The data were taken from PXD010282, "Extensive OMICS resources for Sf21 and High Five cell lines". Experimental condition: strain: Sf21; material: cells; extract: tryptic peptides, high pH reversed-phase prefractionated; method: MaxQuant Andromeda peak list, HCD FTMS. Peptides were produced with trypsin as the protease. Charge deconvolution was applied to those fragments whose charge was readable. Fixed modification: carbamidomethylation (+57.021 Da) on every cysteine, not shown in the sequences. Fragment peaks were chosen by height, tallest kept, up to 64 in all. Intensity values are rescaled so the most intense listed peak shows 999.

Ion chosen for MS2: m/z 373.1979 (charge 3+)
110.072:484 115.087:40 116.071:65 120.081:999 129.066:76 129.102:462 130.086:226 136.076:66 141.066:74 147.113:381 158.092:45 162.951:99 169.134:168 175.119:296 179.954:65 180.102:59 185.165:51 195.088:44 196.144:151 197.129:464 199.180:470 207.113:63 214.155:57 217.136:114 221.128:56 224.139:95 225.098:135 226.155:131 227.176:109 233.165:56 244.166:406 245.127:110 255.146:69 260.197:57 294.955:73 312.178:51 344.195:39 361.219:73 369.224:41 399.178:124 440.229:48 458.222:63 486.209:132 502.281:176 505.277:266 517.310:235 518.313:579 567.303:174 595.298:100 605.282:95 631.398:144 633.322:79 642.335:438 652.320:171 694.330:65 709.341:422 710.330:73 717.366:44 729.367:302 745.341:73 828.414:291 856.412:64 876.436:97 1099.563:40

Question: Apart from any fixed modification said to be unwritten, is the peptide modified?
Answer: The answer is no.

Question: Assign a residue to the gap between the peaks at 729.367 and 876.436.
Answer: The gap equals 147.069 and corresponds to phenylalanine (F), which has a residue mass of 147.068.

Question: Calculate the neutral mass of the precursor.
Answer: Applying (m/z − 1.00728) × 3 yields 1116.572 Da.

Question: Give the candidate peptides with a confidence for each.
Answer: QLFSHGGFPK
Probability: 99%

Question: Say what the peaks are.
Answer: y1 +K 147.113 | y2 +P 244.166 | y5 +GGF 505.277 | y6 +H 642.335 | y7 +S 729.367 | y8 +F 876.436 | y1-H2O 129.102 | y1-NH3 130.086 | y2-H2O 226.155 | b2-H2O 224.139 | b5-H2O 595.298 | b6-H2O 652.320 | b7-H2O 709.341 | b7-NH3 710.330 | b8-H2O 856.412 | a2 214.155 | a3 361.219 | HG internal 195.088 | SH internal 225.098 | FP internal 245.127 | HGGF internal 399.178 | Imm-H 110.072 | Imm-F 120.081

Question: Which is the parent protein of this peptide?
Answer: Small ribosomal subunit protein mS29 (LOC118281813, A0A9R0DKL5, Spodoptera frugiperda), residues 47 to 56 (other genes whose proteins hold it: 1).

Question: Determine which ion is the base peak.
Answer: You are looking at Imm-F at m/z 120.081, which corresponds to the immonium ion of phenylalanine.

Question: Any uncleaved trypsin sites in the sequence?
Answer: Missed sites: 0.